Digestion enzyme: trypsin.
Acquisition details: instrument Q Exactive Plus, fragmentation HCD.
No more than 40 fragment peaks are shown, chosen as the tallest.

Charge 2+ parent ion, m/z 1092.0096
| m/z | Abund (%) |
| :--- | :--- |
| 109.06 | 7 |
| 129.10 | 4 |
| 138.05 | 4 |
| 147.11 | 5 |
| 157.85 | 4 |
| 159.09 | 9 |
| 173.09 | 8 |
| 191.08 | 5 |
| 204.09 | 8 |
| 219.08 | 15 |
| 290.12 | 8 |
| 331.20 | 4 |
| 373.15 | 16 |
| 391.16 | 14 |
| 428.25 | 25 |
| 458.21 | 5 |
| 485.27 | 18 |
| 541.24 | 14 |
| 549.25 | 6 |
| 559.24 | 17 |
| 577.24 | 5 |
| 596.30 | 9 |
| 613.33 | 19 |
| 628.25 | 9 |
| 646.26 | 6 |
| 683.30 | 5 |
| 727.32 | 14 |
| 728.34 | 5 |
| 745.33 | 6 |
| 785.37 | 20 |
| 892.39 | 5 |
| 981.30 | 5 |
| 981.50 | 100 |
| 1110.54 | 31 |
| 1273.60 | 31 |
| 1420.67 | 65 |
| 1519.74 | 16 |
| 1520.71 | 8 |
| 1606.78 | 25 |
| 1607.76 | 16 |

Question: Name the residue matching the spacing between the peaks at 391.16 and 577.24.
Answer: Measured gap 186.08 versus residue mass 186.08: a match to tryptophan (W).

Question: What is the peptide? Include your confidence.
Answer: SMATWSVFYEPVGDQGPPSK (secure, 99%)

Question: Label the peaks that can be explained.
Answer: {"y10": 981.50, "y13": 1420.67, "y11": 1110.54, "y12": 1273.60, "y4": 428.25, "y15": 1606.78, "y8": 785.37, "y6": 613.33, "y5": 485.27, "b5-H2O": 559.24, "y14": 1519.74, "b4-H2O": 373.15, "b2": 219.08, "b4": 391.16, "y6-NH3": 596.30, "imm. W": 159.09, "b3": 290.12, "int(AT)": 173.09, "b6-H2O": 646.26, "b7-H2O": 745.33, "a5": 549.25, "y1": 147.11, "a2": 191.08, "b8-H2O": 892.39, "b5": 577.24, "y3": 331.20, "y1-H2O": 129.10}

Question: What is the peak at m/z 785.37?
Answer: mz=785.37; ion=y8; description=the last 8 residues (GDQGPPSK), charge 1+